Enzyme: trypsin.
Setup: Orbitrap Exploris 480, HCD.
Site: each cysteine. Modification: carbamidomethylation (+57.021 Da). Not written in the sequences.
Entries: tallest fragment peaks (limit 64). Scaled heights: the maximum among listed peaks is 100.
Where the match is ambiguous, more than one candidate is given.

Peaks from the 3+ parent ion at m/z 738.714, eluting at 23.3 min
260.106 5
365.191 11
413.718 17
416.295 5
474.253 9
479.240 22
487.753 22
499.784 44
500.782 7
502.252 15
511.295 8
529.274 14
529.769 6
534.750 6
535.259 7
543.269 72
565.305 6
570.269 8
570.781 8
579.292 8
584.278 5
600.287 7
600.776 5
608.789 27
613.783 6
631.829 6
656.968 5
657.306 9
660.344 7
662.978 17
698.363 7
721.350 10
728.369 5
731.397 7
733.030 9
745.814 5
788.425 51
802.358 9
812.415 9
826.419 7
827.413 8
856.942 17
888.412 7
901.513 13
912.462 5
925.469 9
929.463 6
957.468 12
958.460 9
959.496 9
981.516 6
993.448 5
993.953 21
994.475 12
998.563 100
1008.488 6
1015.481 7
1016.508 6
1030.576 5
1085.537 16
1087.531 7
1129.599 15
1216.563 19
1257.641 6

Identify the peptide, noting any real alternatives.
LNHHPVQMQMPIGAEDRLK
Conf.: very strong, 99%
Close rivals: nothing close

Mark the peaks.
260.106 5 internal QM
365.191 11 b3
413.718 17 b7²⁺
416.295 5 y3
474.253 9 a4
479.240 22 b8²⁺
487.753 22 unassigned
499.784 44 y9²⁺
500.782 7 unassigned
502.252 15 b4
511.295 8 unassigned
529.274 14 unassigned
529.769 6 unassigned
534.750 6 b9-NH3²⁺
535.259 7 unassigned
543.269 72 b9²⁺
565.305 6 y10²⁺
570.269 8 unassigned
570.781 8 unassigned
579.292 8 unassigned
584.278 5 unassigned
600.287 7 unassigned
600.776 5 unassigned
608.789 27 b10²⁺
613.783 6 unassigned
631.829 6 unassigned
656.968 5 unassigned
657.306 9 b11²⁺
660.344 7 unassigned
662.978 17 unassigned
698.363 7 b6
721.350 10 unassigned
728.369 5 unassigned
731.397 7 y6
733.030 9 prec-NH3³⁺
745.814 5 unassigned
788.425 51 y7
802.358 9 unassigned
812.415 9 unassigned
826.419 7 b7
827.413 8 unassigned
856.942 17 y15²⁺
888.412 7 unassigned
901.513 13 y8
912.462 5 unassigned
925.469 9 y16²⁺
929.463 6 unassigned
957.468 12 b8
958.460 9 unassigned
959.496 9 unassigned
981.516 6 unassigned
993.448 5 unassigned
993.953 21 unassigned
994.475 12 unassigned
998.563 100 y9
1008.488 6 unassigned
1015.481 7 unassigned
1016.508 6 unassigned
1030.576 5 unassigned
1085.537 16 b9
1087.531 7 unassigned
1129.599 15 y10
1216.563 19 b10
1257.641 6 y11

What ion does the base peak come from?
What appears at m/z 998.563 is y9, namely the last 9 residues (PIGAEDRLK), charge 1+.

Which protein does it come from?
Elongation factor G 1 (fusA1, Q1D9P5), residues 158 to 176.